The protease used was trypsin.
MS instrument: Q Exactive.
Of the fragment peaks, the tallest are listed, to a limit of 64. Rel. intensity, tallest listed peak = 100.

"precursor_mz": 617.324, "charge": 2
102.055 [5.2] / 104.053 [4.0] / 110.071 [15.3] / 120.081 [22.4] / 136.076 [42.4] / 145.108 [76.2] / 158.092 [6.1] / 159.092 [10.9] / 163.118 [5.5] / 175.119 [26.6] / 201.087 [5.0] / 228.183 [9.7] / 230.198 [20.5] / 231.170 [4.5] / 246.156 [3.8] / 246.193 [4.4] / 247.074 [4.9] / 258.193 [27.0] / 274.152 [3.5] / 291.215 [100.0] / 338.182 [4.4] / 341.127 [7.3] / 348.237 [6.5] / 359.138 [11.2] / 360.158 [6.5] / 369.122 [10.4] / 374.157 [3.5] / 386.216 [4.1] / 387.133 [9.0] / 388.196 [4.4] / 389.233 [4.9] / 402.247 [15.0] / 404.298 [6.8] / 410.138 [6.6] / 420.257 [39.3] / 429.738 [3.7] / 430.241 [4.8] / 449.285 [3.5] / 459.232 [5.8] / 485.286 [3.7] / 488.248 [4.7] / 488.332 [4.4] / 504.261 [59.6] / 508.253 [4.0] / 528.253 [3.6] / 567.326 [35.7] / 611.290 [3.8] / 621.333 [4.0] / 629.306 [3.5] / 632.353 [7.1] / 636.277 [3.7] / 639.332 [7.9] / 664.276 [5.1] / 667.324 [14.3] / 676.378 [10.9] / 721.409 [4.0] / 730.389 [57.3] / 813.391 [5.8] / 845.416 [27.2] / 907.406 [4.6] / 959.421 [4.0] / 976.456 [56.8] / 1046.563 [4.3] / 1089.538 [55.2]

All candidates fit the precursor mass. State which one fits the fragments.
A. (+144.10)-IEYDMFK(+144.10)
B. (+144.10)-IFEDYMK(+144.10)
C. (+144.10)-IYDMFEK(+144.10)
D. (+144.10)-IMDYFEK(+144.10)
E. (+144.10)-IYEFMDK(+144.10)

Answer: D
Looking at matched b and y ions, we get 3 for A, 3 for B, 7 for C, 10 for D and 4 for E.

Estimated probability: 99%
Peak assignments:
102.06,Imm-E
104.05,Imm-M
120.08,Imm-F
136.08,Imm-Y
145.11,cleaved tag
230.20,a1
247.07,internal MD
258.19,b1
291.22,y1
389.23,b2
402.25,y2-H2O
410.14,internal MDY
420.26,y2
504.26,b3
567.33,y3
639.33,a4
667.32,b4
730.39,y4
845.42,y5
959.42,y6-NH3
976.46,y6